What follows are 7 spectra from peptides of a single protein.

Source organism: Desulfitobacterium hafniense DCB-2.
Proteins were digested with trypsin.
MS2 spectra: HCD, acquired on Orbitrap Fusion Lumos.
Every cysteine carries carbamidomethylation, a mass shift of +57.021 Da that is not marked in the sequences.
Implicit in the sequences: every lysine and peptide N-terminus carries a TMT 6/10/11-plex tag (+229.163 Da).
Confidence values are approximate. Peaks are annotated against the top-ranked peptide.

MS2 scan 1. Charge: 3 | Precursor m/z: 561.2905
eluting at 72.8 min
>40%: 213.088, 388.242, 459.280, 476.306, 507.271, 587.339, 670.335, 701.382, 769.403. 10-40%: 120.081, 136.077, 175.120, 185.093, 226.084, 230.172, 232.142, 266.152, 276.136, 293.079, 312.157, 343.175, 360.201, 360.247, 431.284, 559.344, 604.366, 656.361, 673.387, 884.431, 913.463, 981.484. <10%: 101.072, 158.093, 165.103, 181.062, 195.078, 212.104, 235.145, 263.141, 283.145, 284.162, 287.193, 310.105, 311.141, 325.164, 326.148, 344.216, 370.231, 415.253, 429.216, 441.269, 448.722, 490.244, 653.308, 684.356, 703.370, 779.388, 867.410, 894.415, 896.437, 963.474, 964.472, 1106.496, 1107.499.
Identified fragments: y1 175.120, y2 232.142, y3 360.201, y4 507.271, y5 670.335, y6 769.403, y7 884.431, y8 981.484, b1 287.193, b2 388.242, b3 459.280, b4 587.339, b5 701.382, b7 913.463, y1-17 158.093, y3-17 343.175, y4-17 490.244, y5-17 653.308, y7-17 867.410, y8-18 963.474, b2-18 370.231, b3-18 441.269, b5-17 684.356, b7-17 896.437, a2 360.247, a3 431.284, a4 559.344, a5 673.387, internal PD-28 185.093, internal NP 212.104, internal PD 213.088, internal VY-28 235.145, internal VY 263.141, internal FQ 276.136, internal YF-28 283.145, internal YF 311.141, internal PDV 312.157, imm. Q 101.072, imm. F 120.081, imm. Y 136.077, tag ion 230.172, y8-18 iso1 964.472
Peptide: GTAQNPDVYFQGR
Probability correct: 99%
Alternative assignments: none

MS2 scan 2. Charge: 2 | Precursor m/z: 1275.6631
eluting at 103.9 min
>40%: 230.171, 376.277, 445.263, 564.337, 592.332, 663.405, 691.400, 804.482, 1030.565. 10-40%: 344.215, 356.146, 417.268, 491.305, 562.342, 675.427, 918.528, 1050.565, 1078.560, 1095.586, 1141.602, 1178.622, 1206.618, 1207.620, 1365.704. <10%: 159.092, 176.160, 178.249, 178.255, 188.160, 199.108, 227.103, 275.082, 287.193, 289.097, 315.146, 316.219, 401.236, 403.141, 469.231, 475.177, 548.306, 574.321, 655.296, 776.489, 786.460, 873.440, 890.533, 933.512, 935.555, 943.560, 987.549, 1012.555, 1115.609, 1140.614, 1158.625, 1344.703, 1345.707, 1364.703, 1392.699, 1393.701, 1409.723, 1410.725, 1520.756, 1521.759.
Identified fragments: y1 376.277, y2 491.305, y3 562.342, y4 675.427, y6 933.512, y7 1030.565, y8 1158.625, y9 1344.703, b1 287.193, b2 344.215, b3 445.263, b4 592.332, b5 691.400, b6 804.482, b7 918.528, b8 1078.560, b9 1206.618, b10 1392.699, b11 1520.756, y7-18 1012.555, y8-18 1140.614, y8-17 1141.602, b4-18 574.321, a2 316.219, a3 417.268, a4 564.337, a5 663.405, a6 776.489, a7 890.533, a8 1050.565, a9 1178.622, a10 1364.703, internal PE-28 199.108, internal PE 227.103, internal NC 275.082, internal CQ 289.097, internal QW 315.146, internal PEE 356.146, internal NCQ 403.141, internal PEEL 469.231, internal CQW 475.177, internal PEELAD 655.296, imm. W 159.092, tag ion 230.171, b9 iso1 1207.620, y9 iso1 1345.707, a10 iso1 1365.704, b10 iso1 1393.701, b11 iso1 1521.759
Peptide: GGTFVLNCQWQPEELADK
Probability correct: 99%
Alternative assignments: none

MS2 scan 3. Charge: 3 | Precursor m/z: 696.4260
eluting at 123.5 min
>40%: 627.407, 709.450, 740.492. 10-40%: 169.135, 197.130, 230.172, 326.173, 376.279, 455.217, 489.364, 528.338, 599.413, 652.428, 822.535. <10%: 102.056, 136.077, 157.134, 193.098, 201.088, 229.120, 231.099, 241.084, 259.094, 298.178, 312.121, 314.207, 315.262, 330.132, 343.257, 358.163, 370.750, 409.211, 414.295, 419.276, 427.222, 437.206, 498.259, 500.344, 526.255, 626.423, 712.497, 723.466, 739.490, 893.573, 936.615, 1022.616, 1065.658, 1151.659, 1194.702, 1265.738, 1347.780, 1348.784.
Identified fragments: y1 376.279, y2 489.364, y3 652.428, y4 709.450, y5 822.535, y6 893.573, y7 1022.616, y8 1151.659, y10 1347.780, b1 343.257, b2 414.295, b3 528.338, b4 627.407, b5 740.492, b7 936.615, b8 1065.658, b9 1194.702, b10 1265.738, b5-17 723.466, a1 315.262, a3 500.344, a4 599.413, a5 712.497, internal PV-28 169.135, internal PV 197.130, internal EA 201.088, internal VE 229.120, internal EE-28 231.099, internal EE-18 241.084, internal EE 259.094, internal EEA-18 312.121, internal PVE 326.173, internal EEA 330.132, internal VEE 358.163, internal PVEE 455.217, internal PVEEA 526.255, imm. E 102.056, imm. Y 136.077, tag ion 230.172, y10 iso1 1348.784
Peptide: LANVIPVEEALGYLK
Probability correct: 99%
Alternative assignments: none

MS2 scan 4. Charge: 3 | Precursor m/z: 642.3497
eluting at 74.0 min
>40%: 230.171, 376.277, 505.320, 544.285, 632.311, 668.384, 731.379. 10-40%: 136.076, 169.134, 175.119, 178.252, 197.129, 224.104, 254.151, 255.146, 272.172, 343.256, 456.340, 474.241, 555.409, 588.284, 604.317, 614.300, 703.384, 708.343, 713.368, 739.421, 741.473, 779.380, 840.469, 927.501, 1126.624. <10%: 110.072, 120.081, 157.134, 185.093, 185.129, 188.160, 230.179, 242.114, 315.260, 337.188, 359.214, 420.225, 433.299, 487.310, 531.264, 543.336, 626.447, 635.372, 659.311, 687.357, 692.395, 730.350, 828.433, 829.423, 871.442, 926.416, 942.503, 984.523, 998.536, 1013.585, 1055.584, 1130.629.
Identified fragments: y1 376.277, y2 505.320, y3 668.384, y4 739.421, y5 840.469, y7 998.536, b1 359.214, b2 474.241, b3 531.264, b4 632.311, b5 731.379, b6 828.433, b7 927.501, b8 984.523, y2-18 487.310, b4-18 614.300, b5-18 713.368, a4 604.317, a5 703.384, internal VP-28 169.134, internal VP 197.129, internal PVG 254.151, imm. Y 136.076, tag ion 230.171
Peptide: EDGTVPVGTTAYEK
Probability correct: 99%
Alternative assignments: none

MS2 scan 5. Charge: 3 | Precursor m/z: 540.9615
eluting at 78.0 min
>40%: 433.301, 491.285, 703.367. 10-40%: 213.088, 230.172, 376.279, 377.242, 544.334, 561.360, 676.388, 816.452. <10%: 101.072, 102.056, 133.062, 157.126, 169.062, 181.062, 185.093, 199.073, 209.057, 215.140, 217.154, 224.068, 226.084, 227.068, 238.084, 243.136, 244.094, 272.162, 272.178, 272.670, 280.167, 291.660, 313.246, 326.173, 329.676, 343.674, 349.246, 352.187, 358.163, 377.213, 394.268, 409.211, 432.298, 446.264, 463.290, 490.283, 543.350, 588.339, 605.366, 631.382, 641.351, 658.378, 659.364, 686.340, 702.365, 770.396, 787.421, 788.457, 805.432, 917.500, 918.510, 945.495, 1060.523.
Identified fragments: y1 376.279, y2 433.301, y2^2 217.154, y3 561.360, y4 676.388, y5 805.432, y6 918.510, b1 377.242, b2 491.285, b3 588.339, b4 703.367, b5 816.452, b6 945.495, b7 1060.523, y3-18 543.350, y3-17 544.334, y3-17^2 272.670, y4-18 658.378, y4-17 659.364, y5-18 787.421, b4-17 686.340, a1 349.246, a2 463.290, a5 788.457, a6 917.500, internal PD-28 185.093, internal PD 213.088, internal LE-28 215.140, internal LE 243.136, internal DQ 244.094, internal PDL 326.173, internal DLE 358.163, imm. Q 101.072, imm. E 102.056, tag ion 230.172
Peptide: FNPDLEDQGK
Probability correct: 99%
Alternative assignments: none

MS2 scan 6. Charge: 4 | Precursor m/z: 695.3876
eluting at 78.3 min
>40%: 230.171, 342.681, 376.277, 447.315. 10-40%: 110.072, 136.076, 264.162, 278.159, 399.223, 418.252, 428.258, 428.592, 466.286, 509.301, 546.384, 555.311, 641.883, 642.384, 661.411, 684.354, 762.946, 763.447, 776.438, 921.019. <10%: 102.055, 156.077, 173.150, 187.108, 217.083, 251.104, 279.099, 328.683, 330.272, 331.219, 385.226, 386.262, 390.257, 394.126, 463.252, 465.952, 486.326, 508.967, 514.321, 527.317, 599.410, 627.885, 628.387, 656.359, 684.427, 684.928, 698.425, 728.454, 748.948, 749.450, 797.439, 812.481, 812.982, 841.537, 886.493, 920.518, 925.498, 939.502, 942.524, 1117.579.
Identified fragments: y1 376.277, y2 447.315, y3 546.384, y4 661.411, y5 776.438, y6 939.502, b1 331.219, b2 418.252, b3 555.311, b3^2 278.159, b4 684.354, b4^2 342.681, b5 797.439, b5^2 399.223, b6 925.498, b6^2 463.252, b7^2 641.883, b7^3 428.258, b8^2 698.425, b8^3 465.952, b9^2 762.946, b9^3 508.967, b10^2 812.481, b12^2 920.518, a2 390.257, a3 527.317, a4 656.359, internal TD 217.083, internal DY-28 251.104, internal DY 279.099, internal DYD 394.126, internal QK 486.326, internal IQK 599.410, internal EIQK 728.454, imm. E 102.055, imm. H 110.072, imm. Y 136.076, tag ion 230.171, b7^3 iso1 428.592, b8^3 iso1 466.286, b9^3 iso1 509.301, b7^2 iso1 642.384, b9^2 iso1 763.447, b10^2 iso1 812.982, b12^2 iso1 921.019
Peptide: TSHEIQKIEVTDYDDVAK
Probability correct: 99%
Alternative assignments: none

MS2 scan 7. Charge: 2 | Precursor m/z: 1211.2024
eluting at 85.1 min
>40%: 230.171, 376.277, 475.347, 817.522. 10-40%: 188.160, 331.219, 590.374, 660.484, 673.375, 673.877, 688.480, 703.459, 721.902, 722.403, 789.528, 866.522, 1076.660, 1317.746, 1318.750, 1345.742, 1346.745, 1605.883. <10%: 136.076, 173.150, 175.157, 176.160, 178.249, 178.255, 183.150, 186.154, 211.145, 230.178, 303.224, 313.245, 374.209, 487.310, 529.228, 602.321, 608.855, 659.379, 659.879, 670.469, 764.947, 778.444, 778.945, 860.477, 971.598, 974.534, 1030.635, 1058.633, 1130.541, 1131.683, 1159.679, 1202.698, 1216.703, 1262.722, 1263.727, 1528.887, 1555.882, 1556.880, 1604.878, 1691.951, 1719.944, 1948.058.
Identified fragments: y1 376.277, y2 475.347, y3 590.374, y4 703.459, y5 866.522, y7 1076.660, y9 1262.722, y13 1604.878, b1 331.219, b2 688.480, b3 817.522, b5 971.598, b6 1058.633, b7 1159.679, b8 1216.703, b8^2 608.855, b9 1345.742, b9^2 673.375, b10^2 721.902, b11 1555.882, b11^2 778.444, y10-17 1346.745, y10-17^2 673.877, b2-18 670.469, a1 303.224, a2 660.484, a3 789.528, a6 1030.635, a7 1131.683, a9 1317.746, precursor-17^2 1202.698, internal PL-28 183.150, internal PL 211.145, internal PLY 374.209, internal KE 487.310, internal PGSTGE 529.228, internal PLYLD 602.321, imm. Y 136.076, tag ion 230.171, b10^2 iso1 722.403, b11^2 iso1 778.945, y9 iso1 1263.727, a9 iso1 1318.750, b11 iso1 1556.880
Peptide: TKEPGSTGEPLYLDVK
Probability correct: 99%
Alternative assignments: none

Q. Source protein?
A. Pyruvate:ferredoxin oxidoreductase (Dhaf_0054, B8FY18).

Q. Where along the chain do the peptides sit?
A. TSHEIQKIEVTDYDDVAK (175-192), GTAQNPDVYFQGR (216-228), TKEPGSTGEPLYLDVK (329-344), GGTFVLNCQWQPEELADK (505-522), LANVIPVEEALGYLK (567-581), EDGTVPVGTTAYEK (663-676), FNPDLEDQGK (1105-1114).

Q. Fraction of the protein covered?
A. covered=104; length=1176 residues; coverage=9%